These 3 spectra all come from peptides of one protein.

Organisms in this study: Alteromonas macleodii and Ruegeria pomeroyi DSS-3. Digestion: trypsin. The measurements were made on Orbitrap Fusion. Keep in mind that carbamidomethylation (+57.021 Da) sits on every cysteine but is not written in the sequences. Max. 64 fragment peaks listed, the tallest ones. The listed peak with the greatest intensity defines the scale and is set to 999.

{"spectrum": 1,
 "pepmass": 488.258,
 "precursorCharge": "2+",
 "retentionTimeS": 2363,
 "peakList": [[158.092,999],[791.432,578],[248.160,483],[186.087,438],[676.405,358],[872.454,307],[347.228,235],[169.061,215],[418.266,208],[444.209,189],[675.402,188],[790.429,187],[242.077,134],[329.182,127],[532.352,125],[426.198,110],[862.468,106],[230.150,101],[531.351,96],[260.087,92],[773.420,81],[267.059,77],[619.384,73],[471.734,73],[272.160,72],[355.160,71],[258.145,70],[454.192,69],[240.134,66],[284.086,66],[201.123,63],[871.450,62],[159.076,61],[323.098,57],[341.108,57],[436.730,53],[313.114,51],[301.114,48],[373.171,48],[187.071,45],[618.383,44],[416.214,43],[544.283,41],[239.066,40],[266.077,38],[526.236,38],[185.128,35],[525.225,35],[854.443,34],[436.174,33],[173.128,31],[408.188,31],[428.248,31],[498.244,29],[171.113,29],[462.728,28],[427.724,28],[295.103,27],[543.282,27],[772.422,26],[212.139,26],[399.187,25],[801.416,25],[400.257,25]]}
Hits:
1. NADGSLAVTK, probability 0.99
Annotation: 158.092 (a2), 159.076 (int AD-28), 169.061 (b2-17), 171.113 (int AV), 173.128 (int SL-28), 185.128 (int LA), 186.087 (b2), 187.071 (int AD), 201.123 (int SL), 230.150 (y2-18), 240.134 (int GSL-18), 242.077 (int DGS-18), 248.160 (y2), 258.145 (int GSL), 260.087 (int DGS), 272.160 (int SLA), 284.086 (b3-17), 301.114 (b3), 329.182 (int GSLA), 341.108 (b4-17), 347.228 (y3), 373.171 (int DGSL), 400.257 (y4-18), 418.266 (y4), 531.351 (y5), 618.383 (y6), 675.402 (y7), 772.422 (y8-18), 790.429 (y8)

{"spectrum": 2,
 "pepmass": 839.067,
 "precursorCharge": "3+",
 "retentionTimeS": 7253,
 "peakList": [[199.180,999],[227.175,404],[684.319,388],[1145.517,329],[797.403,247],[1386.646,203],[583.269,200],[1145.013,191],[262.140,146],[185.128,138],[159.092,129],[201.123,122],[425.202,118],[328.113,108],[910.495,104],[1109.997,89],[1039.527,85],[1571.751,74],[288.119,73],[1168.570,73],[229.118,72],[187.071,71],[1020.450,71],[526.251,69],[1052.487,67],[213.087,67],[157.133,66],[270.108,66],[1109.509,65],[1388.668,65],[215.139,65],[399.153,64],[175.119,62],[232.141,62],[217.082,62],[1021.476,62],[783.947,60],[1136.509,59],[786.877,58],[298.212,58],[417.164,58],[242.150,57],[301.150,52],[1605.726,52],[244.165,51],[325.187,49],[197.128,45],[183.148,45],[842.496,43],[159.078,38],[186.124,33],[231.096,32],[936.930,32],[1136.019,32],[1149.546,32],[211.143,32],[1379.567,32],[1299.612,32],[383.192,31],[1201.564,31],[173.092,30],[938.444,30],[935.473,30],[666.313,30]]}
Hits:
1. LIADTEWDGKSMEEIITGTYDK, probability 0.99
Annotation: 157.133 (int IA-28), 159.078 (int TG), 159.092 (imm. W), 185.128 (int IA), 186.124 (int GK), 187.071 (int AD), 197.128 (int IT-18), 199.180 (a2), 213.087 (int TE-18), 215.139 (int IT), 217.082 (int DT), 227.175 (b2), 231.096 (int TE), 262.140 (y2), 270.108 (int ADT-18), 288.119 (int ADT), 298.212 (b3), 301.150 (int DGK), 417.164 (int ADTE), 425.202 (y3), 526.251 (y4), 583.269 (y5), 666.313 (y6-18), 684.319 (y6), 797.403 (y7), 910.495 (y8), 936.930 (y16^2+), 1039.527 (y9), 1109.509 (y19^2+), 1136.019 (y20-18^2+), 1136.509 (y20-17^2+), 1145.013 (y20^2+), 1145.517 (y20^2+ iso1), 1168.570 (y10), 1201.564 (y21^2+), 1299.612 (y11), 1386.646 (y12), 1571.751 (y14), 1605.726 (b14)

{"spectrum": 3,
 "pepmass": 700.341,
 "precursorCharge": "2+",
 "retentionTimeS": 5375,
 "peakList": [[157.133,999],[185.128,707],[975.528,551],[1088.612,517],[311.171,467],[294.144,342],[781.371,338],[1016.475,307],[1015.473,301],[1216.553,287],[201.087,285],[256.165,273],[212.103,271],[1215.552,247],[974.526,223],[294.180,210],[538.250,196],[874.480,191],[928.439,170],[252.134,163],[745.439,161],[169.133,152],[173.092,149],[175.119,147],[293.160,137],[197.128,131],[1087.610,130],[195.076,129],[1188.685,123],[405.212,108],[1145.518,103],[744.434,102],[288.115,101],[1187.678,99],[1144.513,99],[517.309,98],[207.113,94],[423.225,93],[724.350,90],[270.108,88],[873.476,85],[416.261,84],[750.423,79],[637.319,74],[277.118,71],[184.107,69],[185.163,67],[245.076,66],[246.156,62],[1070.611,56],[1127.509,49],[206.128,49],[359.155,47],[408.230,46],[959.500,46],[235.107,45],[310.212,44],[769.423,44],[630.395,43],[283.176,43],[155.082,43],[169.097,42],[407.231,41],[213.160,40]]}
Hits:
1. AIAESFGSVDEFK, probability 0.99
Annotation: 157.133 (a2), 185.128 (b2), 256.165 (b3), 294.180 (y2), 359.155 (int GSVD), 405.212 (y3-18), 423.225 (y3), 538.250 (y4), 637.319 (y5), 724.350 (y6), 781.371 (y7), 928.439 (y8), 1015.473 (y9), 1016.475 (y9 iso1), 1144.513 (y10), 1145.518 (y10 iso1), 1215.552 (y11), 1216.553 (y11 iso1)
Probably mixed in: NPVLTENLTGLAR (2+, m/z 699.39): 175.119 (y1), 212.103 (b2), 246.156 (y2), 311.171 (b3), 416.261 (y4), 517.309 (y5), 630.395 (y6), 744.434 (y7), 873.476 (y8), 974.526 (y9), 1087.610 (y10)

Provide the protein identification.
Superoxide dismutase (sodB, Q5LQZ2, Ruegeria pomeroyi).

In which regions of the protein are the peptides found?
LIADTEWDGKSMEEIITGTYDK (43-64), AIAESFGSVDEFK (103-115), NADGSLAVTK (136-145).

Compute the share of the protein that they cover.
Of 199 residues, they cover 45 (23%).